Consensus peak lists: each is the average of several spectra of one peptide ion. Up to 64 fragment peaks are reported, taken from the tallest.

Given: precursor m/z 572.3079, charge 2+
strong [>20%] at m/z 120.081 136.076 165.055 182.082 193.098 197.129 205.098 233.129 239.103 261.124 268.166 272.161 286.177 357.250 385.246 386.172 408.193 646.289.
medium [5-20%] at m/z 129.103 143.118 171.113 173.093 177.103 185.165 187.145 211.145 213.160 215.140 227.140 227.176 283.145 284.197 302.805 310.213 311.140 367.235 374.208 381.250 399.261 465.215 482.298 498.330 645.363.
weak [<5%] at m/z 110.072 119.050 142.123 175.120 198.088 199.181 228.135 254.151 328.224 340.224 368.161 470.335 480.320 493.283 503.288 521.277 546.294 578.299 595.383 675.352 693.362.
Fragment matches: 182.082 = y1 +Y, 239.103 = y2 +G, 386.172 = y3 +F, 646.289 = y5 +PY, 215.140 = b2 +IT, 286.177 = b3 +A, 385.246 = b4 +V, 498.330 = b5 +I, 595.383 = b6 +P, 368.161 = y3-H2O, 197.129 = b2-H2O, 268.166 = b3-H2O, 367.235 = b4-H2O, 480.320 = b5-H2O, 187.145 = a2, 357.250 = a4, 470.335 = a5, 143.118 = AV-CO internal, 171.113 = AV internal, 173.093 = TA internal, 177.103 = FG-CO internal, 185.165 = VI-CO internal, 205.098 = FG internal, 211.145 = IP internal, 213.160 = VI internal, 233.129 = PY-CO internal, 254.151 = TAV-H2O internal, 261.124 = PY internal, 272.161 = TAV internal, 283.145 = YF-CO internal, 284.197 = AVI internal, 310.213 = VIP internal, 311.140 = YF internal, 374.208 = IPY internal, 381.250 = AVIP internal, 408.193 = PYF internal, 465.215 = PYFG internal, 521.277 = IPYF internal, 120.081 = imm F, 136.076 = imm Y
Suggested sequence: ITAVIPYFGY
Chance of being right: 0.99
Elemental formula: C58H82N10O14
Share of listed intensity explained: 86%
From protein: Ribose-phosphate pyrophosphokinase (prs, P0A717)
Organism: Escherichia coli
Order taken from the database: I1-T2

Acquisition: Organism: Escherichia coli. Method used for fragmentation: HCD.